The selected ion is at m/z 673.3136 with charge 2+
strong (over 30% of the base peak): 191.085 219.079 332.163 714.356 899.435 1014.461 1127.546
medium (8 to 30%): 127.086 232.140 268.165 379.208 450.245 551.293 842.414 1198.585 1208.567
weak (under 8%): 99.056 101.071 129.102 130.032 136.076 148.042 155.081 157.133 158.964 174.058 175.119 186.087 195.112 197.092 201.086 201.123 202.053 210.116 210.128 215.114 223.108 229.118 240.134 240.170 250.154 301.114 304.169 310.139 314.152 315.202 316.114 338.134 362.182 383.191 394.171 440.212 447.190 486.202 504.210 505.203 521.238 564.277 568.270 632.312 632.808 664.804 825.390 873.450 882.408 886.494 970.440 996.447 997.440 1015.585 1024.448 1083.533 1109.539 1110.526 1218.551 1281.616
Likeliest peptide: M[Oxidation]ALDGQYTAFGR
Confidence in the match: firm
Modifications: oxidation on M1; Formula: C58H88N16O19S; Theoretical neutral mass: 1344.6132 Da; Matched intensity: 85%; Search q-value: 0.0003; Species: Nitrososphaera viennensis; Measured neutral mass: 1344.613 Da
Peak identities: y9 at 1014.46 | y8 at 899.44 | a2 at 191.09 | b2 at 219.08 | y10 at 1127.55 | y6 at 714.36 | b3 at 332.16 | y5 at 551.29 | y4 at 450.25 | b3-CH4SO at 268.17 | y2 at 232.14 | y7 at 842.41 | y3 at 379.21 | y11 at 1198.59 | b2-CH4SO at 155.08 | y1 at 175.12 | b4 at 447.19 | y9-NH3 at 997.44 | b4-CH4SO at 383.19 | y8-NH3 at 882.41 | y9-H2O at 996.45 | b3-H2O at 314.15 | y7-NH3 at 825.39 | a3 at 304.17 | y10-H2O at 1109.54 | y10-NH3 at 1110.53 | Imm-Q at 101.07 | int LD at 229.12 | y3-NH3 at 362.18 | b6-CH4SO at 568.27 | int DGQ at 301.11 | Imm-Y at 136.08 | int GQ at 186.09 | b5-CH4SO at 440.21 | y2-NH3 at 215.11 | int LD-CO at 201.12 | y10^2 at 564.28 | precursor-NH3^2 at 664.80 | b5 at 504.21 | b5-H2O at 486.20

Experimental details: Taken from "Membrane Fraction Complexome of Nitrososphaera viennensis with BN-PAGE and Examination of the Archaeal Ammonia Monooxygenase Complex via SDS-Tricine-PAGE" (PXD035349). The sample was taken from Nitrososphaera viennensis EN76. The study characterises the membrane protein complexes of the ammonia-oxidizing archaeon Nitrososphaera viennensis to determine the subunit composition of the ammonia monooxygenase (AMO) complex. Membrane proteins from bioreactor-grown cells were separated by blue native PAGE, and gel bands were analysed by proteomics. The main AMO band was further resolved by SDS-Tricine-PAGE, and an AmoC band was digested with trypsin, chymotrypsin or GluC to distinguish AmoC homologs. Sample conditions: strain: EN76; material: membrane fraction; medium: freshwater medium with ammonium chloride and pyruvate; setting: continuous bioreactor culture; extract: n-dodecyl-beta-D-maltoside solubilised membrane proteins, gel bands. Proteolysis: trypsin. What were the spectra measured on? Q Exactive HF. Multiply charged fragments may be listed at their singly charged m/z, since the data were charge-deconvoluted.